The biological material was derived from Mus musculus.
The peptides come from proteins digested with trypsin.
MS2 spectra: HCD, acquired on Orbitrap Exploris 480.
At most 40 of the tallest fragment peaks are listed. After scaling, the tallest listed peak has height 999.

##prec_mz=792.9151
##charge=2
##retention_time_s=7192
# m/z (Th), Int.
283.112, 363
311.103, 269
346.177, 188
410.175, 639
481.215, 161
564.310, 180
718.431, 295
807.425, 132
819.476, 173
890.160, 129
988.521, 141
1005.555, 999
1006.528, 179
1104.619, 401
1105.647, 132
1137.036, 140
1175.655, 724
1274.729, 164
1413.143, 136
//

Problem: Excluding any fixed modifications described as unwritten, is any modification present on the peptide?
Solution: Yes, as follows: oxidation on M1.

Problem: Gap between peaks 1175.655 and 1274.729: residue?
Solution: The observed gap, 99.074, agrees with the residue mass of valine (V), 99.068.

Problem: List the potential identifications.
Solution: {"M[Oxidation]YVAVWTPYGILR": 0.99}

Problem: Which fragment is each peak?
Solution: 1005.555 -> y8, 1175.655 -> y10, 410.175 -> b3, 1104.619 -> y9, 283.112 -> a2, 718.431 -> y6, 311.103 -> b2, 346.177 -> b3-CH4SO, 819.476 -> y7, 1274.729 -> y11, 481.215 -> b4, 988.521 -> y8-NH3

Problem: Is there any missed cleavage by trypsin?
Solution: None.

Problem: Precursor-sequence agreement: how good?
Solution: Error -0.9 ppm vs. calculated m/z 792.9158.

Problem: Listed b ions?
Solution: b2, b3 and b4.

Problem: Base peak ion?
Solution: The ion y8 gives the peak at m/z 1005.555; it corresponds to the last 8 residues (WTPYGILR), charge 1+.